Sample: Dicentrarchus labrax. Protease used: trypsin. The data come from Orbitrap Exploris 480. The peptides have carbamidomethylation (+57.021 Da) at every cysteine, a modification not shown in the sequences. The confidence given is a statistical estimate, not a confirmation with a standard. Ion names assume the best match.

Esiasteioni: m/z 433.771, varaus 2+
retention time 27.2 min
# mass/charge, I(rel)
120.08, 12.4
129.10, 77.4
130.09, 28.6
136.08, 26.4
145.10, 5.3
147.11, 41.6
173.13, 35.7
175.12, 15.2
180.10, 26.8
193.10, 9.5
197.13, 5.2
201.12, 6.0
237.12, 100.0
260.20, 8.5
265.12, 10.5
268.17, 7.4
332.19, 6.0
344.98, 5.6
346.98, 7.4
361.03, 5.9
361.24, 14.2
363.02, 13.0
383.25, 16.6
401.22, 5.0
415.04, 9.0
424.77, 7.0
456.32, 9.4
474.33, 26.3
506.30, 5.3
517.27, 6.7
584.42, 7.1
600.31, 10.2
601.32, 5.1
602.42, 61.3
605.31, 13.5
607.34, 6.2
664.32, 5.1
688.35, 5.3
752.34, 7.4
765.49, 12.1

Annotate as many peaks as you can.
[(129.10, "y1-18"), (130.09, "y1-17"), (136.08, "immonium Y"), (147.11, "y1"), (237.12, "a2"), (260.20, "y2"), (265.12, "b2"), (361.24, "y3"), (383.25, "y6(2+)"), (424.77, "p-18(2+)"), (456.32, "y4-18"), (474.33, "y4"), (506.30, "b4"), (584.42, "y5-18"), (602.42, "y5"), (607.34, "b5"), (765.49, "y6")]

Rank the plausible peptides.
TYKLTLK
Posterior probability: 0.99